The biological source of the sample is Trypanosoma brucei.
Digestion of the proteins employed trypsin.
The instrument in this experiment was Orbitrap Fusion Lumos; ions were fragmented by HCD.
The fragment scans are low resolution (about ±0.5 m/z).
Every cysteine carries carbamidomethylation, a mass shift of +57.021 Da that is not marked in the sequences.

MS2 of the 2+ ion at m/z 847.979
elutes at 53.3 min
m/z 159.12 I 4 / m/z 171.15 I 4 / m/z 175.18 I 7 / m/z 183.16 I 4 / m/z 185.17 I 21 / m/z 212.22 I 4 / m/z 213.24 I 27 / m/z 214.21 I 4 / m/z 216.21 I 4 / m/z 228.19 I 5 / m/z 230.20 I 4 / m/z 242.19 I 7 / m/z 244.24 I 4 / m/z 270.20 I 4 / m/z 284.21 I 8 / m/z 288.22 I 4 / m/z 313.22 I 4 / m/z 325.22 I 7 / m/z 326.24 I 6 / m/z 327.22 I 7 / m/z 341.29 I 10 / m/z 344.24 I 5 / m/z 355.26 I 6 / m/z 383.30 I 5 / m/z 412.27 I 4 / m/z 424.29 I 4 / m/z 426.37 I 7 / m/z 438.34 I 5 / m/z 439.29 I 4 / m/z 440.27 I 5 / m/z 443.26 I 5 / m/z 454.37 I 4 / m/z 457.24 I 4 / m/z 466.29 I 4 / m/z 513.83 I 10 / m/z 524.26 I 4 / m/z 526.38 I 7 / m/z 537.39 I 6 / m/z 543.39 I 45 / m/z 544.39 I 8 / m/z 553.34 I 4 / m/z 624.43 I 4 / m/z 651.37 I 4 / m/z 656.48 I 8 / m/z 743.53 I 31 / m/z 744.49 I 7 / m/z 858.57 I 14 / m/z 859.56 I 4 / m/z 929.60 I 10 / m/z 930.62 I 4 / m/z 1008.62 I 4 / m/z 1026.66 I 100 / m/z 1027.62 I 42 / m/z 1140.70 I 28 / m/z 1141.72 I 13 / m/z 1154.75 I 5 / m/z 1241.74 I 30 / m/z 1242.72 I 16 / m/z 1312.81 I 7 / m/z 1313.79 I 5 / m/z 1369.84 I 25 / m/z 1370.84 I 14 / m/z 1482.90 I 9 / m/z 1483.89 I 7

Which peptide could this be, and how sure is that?
VLLGATNPADSLPGTIR - 99%

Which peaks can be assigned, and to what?
175.18: y1; 185.17: a2; 213.24: b2; 270.20: y2-H2O; 288.22: y2; 383.30: b4; 426.37: a5; 454.37: b5; 513.83: y10(2+); 526.38: y5-NH3; 537.39: b6-H2O; 543.39: y5; 544.39: y5 13C; 656.48: y6; 743.53: y7; 744.49: y7 13C; 858.57: y8; 859.56: y8 13C; 929.60: y9; 930.62: y9 13C; 1008.62: y10-H2O; 1026.66: y10; 1027.62: y10 13C; 1140.70: y11; 1141.72: y11 13C; 1241.74: y12; 1242.72: y12 13C; 1312.81: y13; 1313.79: y13 13C; 1369.84: y14; 1370.84: y14 13C; 1482.90: y15; 1483.89: y15 13C

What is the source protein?
Nucleoside diphosphate kinase (Tb11.01.7800, Q381H3), residues 88 to 104.

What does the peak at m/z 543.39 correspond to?
Assignment for m/z 543.39: y5, i.e. the last 5 residues (PGTIR), charge 1+.

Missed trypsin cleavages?
Zero.